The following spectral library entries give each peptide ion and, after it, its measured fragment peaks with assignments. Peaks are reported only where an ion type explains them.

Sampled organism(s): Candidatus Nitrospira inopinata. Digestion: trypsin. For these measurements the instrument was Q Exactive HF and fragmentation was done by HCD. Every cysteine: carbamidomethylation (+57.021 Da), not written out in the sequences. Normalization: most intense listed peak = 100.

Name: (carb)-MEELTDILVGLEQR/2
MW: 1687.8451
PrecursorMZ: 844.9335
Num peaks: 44
129.1026 5 VG-CO internal
147.0590 13 a1
157.0975 4 VG internal
158.0929 3 y1-NH3
175.0540 36 b1
175.1194 18 y1
215.1394 6 LT internal
231.0983 4 EE-CO internal
241.0825 5 EE-H2O internal
259.0929 33 EE internal
270.1817 3 LVG internal
286.1522 6 y2-NH3
303.1781 33 y2
304.0967 41 b2
312.1560 3 LTD-H2O internal
326.1713 5 ELT-H2O internal
330.1666 4 LTD internal
344.1816 2 ELT internal
354.1660 3 EEL-H2O internal
372.1772 7 EEL internal
405.1445 5 a3
415.1922 2 y3-NH3
432.2209 20 y3
433.1396 77 b3
443.2500 3 LTDI internal
459.2086 4 ELTD internal
545.3054 14 y4
546.2240 43 b4
585.2996 4 y5-NH3
602.3267 100 y5
629.2611 20 b5-H2O
647.2712 14 b5
701.3952 53 y6
744.2877 14 b6-H2O
762.2992 10 b6
814.4797 58 y7
875.3821 6 b7
927.5635 28 y8
1042.5908 31 y9
1125.6309 2 y10-H2O
1143.6390 56 y10
1256.7241 16 y11
1385.7660 5 y12
1514.7980 3 y13
Posterior probability: 0.90

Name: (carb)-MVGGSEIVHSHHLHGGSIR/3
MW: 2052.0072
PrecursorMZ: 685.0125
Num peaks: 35
147.0589 24 a1
175.0540 71 b1
175.1194 14 y1
217.0825 4 SE internal
274.1222 11 b2
313.6723 6 y6^2
331.1252 3 GGSE internal
331.1446 5 b3
432.2570 3 y4
438.7443 6 y8^2
489.2793 18 y5
507.2766 4 y9^2
550.7899 7 y10^2
574.9650 3 y16^3
593.9730 9 y17^3
610.3129 7 y11-H2O^2
619.3192 29 y11^2
626.3378 28 y6
626.9958 12 y18^3
668.8541 21 y12^2
725.3961 14 y13^2
739.4235 14 y7
780.9131 4 y14-H2O^2
789.9165 10 y14^2
833.4340 11 y15^2
861.9441 22 y16^2
876.4828 17 y8
881.4514 16 y17-H2O^2
890.4549 100 y17^2
930.9819 6 y18-H2O^2
939.9886 33 y18^2
1013.5414 14 y9
1100.5726 22 y10
1237.6326 16 y11
1336.7035 6 y12
Posterior probability: 0.90